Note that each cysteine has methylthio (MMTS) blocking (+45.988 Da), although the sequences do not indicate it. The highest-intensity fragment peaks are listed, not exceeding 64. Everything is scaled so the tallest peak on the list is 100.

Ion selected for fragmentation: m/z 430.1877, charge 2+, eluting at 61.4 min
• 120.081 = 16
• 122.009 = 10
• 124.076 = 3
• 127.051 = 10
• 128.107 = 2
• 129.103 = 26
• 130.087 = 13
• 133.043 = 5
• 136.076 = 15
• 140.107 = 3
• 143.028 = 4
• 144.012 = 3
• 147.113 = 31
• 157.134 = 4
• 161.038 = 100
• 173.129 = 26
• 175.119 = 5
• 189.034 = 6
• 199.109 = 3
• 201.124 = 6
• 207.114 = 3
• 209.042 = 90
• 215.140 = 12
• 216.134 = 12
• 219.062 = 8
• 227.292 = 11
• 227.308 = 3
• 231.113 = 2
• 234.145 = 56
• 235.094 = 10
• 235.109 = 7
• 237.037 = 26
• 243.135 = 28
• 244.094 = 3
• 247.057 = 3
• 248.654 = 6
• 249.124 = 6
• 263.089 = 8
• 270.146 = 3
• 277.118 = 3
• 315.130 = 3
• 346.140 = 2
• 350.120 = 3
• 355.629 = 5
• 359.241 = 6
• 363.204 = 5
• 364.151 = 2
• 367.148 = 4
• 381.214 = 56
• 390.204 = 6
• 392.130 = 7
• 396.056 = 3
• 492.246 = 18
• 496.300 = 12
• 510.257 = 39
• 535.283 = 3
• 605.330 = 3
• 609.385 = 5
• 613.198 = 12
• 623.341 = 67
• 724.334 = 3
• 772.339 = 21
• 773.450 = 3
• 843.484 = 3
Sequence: SCLEFSK
ID confidence: 99%
Formula: C36H58N8O12S2 | Calculated monoisotopic mass: 858.3616 Da | Precursor mass error: -0.8 ppm | Intensity explained: 65% | Bonds covered: 6 of 6 | Observed mass: 858.361 Da | Residues whose order the peaks leave open: none
Ions assigned:
209.04  a2
623.34  y5
234.15  y2
381.21  y3
510.26  y4
147.11  y1
243.14  int. LE
129.10  y1-H2O
237.04  b2
772.34  y6
492.25  y4-H2O
120.08  imm(F)
130.09  y1-NH3
215.14  int. LE-CO
216.13  y2-H2O
235.09  int. CL-CO
263.09  int. CL
392.13  int. CLE
235.11  int. FS
390.20  int. LEF
249.12  int. EF-CO
363.20  y3-H2O
350.12  b3
605.33  y5-H2O
207.11  int. FS-CO
277.12  int. EF
346.14  int. EFS-H2O
364.15  int. EFS

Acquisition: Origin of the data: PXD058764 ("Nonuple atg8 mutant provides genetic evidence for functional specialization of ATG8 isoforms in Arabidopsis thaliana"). Species sampled: Arabidopsis thaliana. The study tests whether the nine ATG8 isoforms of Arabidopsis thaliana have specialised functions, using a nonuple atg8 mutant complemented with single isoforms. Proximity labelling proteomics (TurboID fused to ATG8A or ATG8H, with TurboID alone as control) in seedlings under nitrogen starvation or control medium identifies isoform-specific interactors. The sample: strain: Col-0; material: seedlings, 7-day-old; extract: streptavidin pull-down of biotinylated proteins, on-bead trypsin digest. Proteins were digested with trypsin. Instrument and fragmentation method: Orbitrap Exploris 480, HCD.